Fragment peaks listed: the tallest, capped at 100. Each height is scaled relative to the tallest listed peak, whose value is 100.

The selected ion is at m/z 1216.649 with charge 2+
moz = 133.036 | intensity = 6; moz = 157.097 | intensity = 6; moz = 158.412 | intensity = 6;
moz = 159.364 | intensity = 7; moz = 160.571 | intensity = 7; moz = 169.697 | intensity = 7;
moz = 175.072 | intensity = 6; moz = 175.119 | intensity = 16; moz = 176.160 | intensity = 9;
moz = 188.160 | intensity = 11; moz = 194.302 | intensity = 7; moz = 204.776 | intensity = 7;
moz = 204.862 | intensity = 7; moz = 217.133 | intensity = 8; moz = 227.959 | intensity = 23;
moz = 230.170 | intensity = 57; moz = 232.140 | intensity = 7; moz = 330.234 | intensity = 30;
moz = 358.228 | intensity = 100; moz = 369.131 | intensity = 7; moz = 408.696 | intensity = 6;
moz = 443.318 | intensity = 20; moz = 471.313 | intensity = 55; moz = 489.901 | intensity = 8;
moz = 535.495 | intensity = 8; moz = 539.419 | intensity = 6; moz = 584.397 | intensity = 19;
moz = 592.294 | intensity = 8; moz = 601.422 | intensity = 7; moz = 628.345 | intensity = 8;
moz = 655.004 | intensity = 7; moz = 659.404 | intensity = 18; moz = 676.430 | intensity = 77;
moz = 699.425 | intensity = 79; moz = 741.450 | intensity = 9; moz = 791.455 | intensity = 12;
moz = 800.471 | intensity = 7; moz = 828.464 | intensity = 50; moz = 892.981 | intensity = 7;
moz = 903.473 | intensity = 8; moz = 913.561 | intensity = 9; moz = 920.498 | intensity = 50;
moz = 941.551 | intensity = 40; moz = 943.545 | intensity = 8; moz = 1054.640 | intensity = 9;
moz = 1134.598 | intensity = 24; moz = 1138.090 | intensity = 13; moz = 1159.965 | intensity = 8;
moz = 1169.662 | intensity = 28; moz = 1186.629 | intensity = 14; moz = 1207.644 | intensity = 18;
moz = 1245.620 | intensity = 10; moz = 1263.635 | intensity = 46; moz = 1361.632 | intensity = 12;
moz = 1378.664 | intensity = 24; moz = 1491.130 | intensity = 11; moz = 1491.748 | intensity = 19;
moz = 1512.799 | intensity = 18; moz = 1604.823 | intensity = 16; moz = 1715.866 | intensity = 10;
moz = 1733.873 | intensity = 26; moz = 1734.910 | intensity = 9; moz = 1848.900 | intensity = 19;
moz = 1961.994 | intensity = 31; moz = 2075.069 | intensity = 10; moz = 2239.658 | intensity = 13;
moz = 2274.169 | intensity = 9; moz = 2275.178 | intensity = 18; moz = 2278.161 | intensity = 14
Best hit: [+229.1629]-QILDELIDEVDEDK[+229.1629]SGR 0.99
PTMs: a TMT 6/10/11-plex tag on the N-terminus and a TMT 6/10/11-plex tag on K14; Formula: C98[13C]8H176N24[15N]2O38; Cleavages seen: 14 of 16; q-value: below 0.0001; Measured neutral mass: 2431.283 Da; Residues whose order the peaks leave open: V10-D11, K14-S15
Explained peaks: 175.119: y1+, 232.140: y2+, 676.430: y4+, 791.455: y5+, 920.498: y6+, 1134.598: y8+, 1263.635: y9+, 1378.664: y10+, 1491.748: y11+, 1604.823: y12+, 1733.873: y13+, 1848.900: y14+, 1961.994: y15+, 2075.069: y16+, 358.228: b1+, 471.313: b2+, 584.397: b3+, 699.425: b4+, 828.464: b5+, 941.551: b6+, 1054.640: b7+, 1169.662: b8+, 1512.799: b11+, 659.404: y4-NH3+, 903.473: y6-NH3+, 1245.620: y9-H2O+, 1361.632: y10-NH3+, 1715.866: y13-H2O+, 330.234: a1+, 443.318: a2+, 800.471: a5+, 913.561: a6+, 1207.644: prec-H2O++, 230.170: whole tag

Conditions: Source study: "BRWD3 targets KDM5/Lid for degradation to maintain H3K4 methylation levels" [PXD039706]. Material from Drosophila melanogaster was analysed. Sample conditions: material: embryos; time: 18-24 h after egg laying; extract: anti-HA immunoprecipitation; mixed conditions: BRWD3-HA IP and Oregon-R control IP, 3 replicates each. The peptides result from digestion with trypsin. Spectra from Orbitrap Fusion, fragmentation method HCD.